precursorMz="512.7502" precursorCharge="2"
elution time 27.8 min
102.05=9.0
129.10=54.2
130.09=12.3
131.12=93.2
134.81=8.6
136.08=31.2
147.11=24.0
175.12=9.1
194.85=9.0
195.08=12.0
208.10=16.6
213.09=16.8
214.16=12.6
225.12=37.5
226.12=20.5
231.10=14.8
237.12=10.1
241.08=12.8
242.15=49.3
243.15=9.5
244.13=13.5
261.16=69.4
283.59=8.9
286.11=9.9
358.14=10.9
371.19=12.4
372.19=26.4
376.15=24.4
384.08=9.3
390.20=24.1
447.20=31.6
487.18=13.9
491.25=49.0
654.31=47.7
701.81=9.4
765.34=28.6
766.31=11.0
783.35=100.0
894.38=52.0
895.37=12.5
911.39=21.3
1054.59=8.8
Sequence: LQEYTENK - very strong
Mods: none; Calculated mass: 1023.4873 Da; Intensity explained: 70%; Cleavages seen: 6 of 7; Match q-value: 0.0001; Measured neutral mass: 1023.486 Da
Fragment ions: [(102.05, "imm(E)"), (129.10, "y1-H2O"), (130.09, "y1-NH3"), (136.08, "imm(Y)"), (147.11, "y1"), (213.09, "internal TE-H2O"), (214.16, "a2"), (225.12, "b2-NH3"), (231.10, "internal TE"), (237.12, "y4-H2O++"), (242.15, "b2"), (243.15, "y2-H2O"), (244.13, "y2-NH3"), (261.16, "y2"), (371.19, "b3"), (372.19, "y3-H2O"), (390.20, "y3"), (447.20, "y7-H2O++"), (491.25, "y4"), (654.31, "y5"), (765.34, "y6-H2O"), (783.35, "y6"), (894.38, "y7-NH3")]

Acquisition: Proteolysis: trypsin. The fragmentation method was HCD, and the measurements were made on Q Exactive.